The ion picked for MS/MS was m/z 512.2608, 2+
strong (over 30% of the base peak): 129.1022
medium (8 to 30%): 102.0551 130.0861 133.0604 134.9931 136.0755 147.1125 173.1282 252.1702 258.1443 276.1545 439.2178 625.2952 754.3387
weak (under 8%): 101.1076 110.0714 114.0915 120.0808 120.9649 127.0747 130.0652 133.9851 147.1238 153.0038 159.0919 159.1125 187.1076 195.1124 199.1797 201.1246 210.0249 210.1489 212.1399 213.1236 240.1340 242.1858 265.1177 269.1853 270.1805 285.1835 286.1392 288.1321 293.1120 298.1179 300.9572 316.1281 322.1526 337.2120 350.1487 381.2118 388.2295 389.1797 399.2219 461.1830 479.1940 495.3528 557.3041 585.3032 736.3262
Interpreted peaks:
y1+ 147.1125
y2+ 276.1545
y3+ 439.2178
y4+ 625.2952
y5+ 754.3387
b2+ 270.1805
b3+ 399.2219
b4+ 585.3032
y1-H2O+ 129.1022
y1-NH3+ 130.0861
y2-H2O+ 258.1443
y5-H2O+ 736.3262
b2-H2O+ 252.1702
b3-H2O+ 381.2118
a1+ 114.0915
a2+ 242.1858
a4+ 557.3041
int. YE-CO 265.1177
int. EW-CO 288.1321
int. YE 293.1120
int. EW-H2O 298.1179
int. EW 316.1281
int. WY-CO 322.1526
int. WY 350.1487
int. EWY-H2O 461.1830
int. EWY 479.1940
K immonium 101.1076
E immonium 102.0551
Y immonium 136.0755
W immonium 159.0919
Ranking:
- (fo)-IKEWYEK	90%
Mods: formylation on the N-terminus
Calculated monoisotopic mass: 1022.5073 Da
Mass error: -0.2 ppm
Protein match: Keratin, type I cytoskeletal 10 (KRT10, P13645)
Residues: 178-184
Species: Homo sapiens
Precursor neutral mass: 1022.507 Da
Residues the ladder does not order: I1-K2

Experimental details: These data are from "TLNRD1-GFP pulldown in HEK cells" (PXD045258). This sample is of Homo sapiens origin. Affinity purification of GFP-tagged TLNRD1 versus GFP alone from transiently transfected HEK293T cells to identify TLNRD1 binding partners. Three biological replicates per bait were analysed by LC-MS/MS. Experimental condition: strain: HEK293T; material: cell lysate; genotype: transient expression of GFP; treatment: GFP bait (control); medium: DMEM with 10% fetal bovine serum; extract: GFP-Trap pulldown. Cleavage enzyme: trypsin. Precursors were fragmented using HCD; instrument: Orbitrap Fusion Lumos.